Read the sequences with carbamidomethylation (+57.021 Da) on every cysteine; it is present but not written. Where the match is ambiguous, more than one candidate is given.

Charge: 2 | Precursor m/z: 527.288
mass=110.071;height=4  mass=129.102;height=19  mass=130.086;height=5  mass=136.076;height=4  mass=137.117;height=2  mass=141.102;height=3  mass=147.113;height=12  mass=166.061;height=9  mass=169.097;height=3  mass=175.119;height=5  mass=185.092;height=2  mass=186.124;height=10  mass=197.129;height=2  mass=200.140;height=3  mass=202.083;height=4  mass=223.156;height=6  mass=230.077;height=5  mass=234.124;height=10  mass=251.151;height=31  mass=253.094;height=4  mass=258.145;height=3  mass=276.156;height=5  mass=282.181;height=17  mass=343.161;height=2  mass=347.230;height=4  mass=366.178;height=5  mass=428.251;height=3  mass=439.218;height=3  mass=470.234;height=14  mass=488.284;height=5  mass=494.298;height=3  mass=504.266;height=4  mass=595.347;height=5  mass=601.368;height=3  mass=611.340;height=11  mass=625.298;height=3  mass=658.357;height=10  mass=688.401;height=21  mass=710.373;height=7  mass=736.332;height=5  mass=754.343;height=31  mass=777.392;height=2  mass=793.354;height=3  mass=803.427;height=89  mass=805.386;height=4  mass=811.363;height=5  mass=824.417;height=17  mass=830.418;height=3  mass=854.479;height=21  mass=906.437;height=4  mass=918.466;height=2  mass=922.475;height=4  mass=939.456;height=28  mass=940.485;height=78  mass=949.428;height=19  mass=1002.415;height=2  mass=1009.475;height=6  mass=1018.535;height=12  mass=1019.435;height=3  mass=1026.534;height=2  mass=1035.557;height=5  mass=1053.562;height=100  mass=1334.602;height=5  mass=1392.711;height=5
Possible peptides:
* LHDSLAIER [0.99]
Mods: none
Share of listed intensity explained: 35%
Source protein: Signal peptidase complex subunit 2 (SPCS2, Q15005)
Organism: Homo sapiens
Neutral mass: 1052.561 Da
Residues the ladder does not order: A6-E8
Fragment annotation:
mass=110.071;height=4[imm. H]  mass=129.102;height=19[?]  mass=130.086;height=5[?]  mass=136.076;height=4[?]  mass=137.117;height=2[?]  mass=141.102;height=3[?]  mass=147.113;height=12[?]  mass=166.061;height=9[?]  mass=169.097;height=3[?]  mass=175.119;height=5[y1]  mass=185.092;height=2[?]  mass=186.124;height=10[?]  mass=197.129;height=2[?]  mass=200.140;height=3[?]  mass=202.083;height=4[?]  mass=223.156;height=6[a2]  mass=230.077;height=5[?]  mass=234.124;height=10[?]  mass=251.151;height=31[b2]  mass=253.094;height=4[?]  mass=258.145;height=3[?]  mass=276.156;height=5[?]  mass=282.181;height=17[?]  mass=343.161;height=2[?]  mass=347.230;height=4[?]  mass=366.178;height=5[b3]  mass=428.251;height=3[?]  mass=439.218;height=3[?]  mass=470.234;height=14[?]  mass=488.284;height=5[y4]  mass=494.298;height=3[?]  mass=504.266;height=4[?]  mass=595.347;height=5[?]  mass=601.368;height=3[y5]  mass=611.340;height=11[?]  mass=625.298;height=3[?]  mass=658.357;height=10[?]  mass=688.401;height=21[y6]  mass=710.373;height=7[?]  mass=736.332;height=5[?]  mass=754.343;height=31[?]  mass=777.392;height=2[?]  mass=793.354;height=3[?]  mass=803.427;height=89[y7]  mass=805.386;height=4[?]  mass=811.363;height=5[?]  mass=824.417;height=17[?]  mass=830.418;height=3[?]  mass=854.479;height=21[?]  mass=906.437;height=4[?]  mass=918.466;height=2[?]  mass=922.475;height=4[y8-H2O]  mass=939.456;height=28[?]  mass=940.485;height=78[y8]  mass=949.428;height=19[?]  mass=1002.415;height=2[?]  mass=1009.475;height=6[?]  mass=1018.535;height=12[?]  mass=1019.435;height=3[?]  mass=1026.534;height=2[?]  mass=1035.557;height=5[?]  mass=1053.562;height=100[?]  mass=1334.602;height=5[?]  mass=1392.711;height=5[?]

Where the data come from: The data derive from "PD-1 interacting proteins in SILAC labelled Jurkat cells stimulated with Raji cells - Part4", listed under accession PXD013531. This one is from Homo sapiens. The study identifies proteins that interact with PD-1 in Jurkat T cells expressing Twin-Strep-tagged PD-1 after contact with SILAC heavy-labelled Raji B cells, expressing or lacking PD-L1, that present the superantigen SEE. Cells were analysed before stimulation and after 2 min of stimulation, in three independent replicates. Experimental condition: strain: Jurkat T cells with heavy-labelled Raji B cells; material: PD-1-OST affinity-purified complexes from cell lysate; extract: Strep-Tactin affinity purification. Peptides were produced with trypsin as the protease. The experiment used Orbitrap Fusion Lumos as its mass spectrometer. Fragment m/z values are singly charged equivalents where a charge could be assigned, and as recorded otherwise.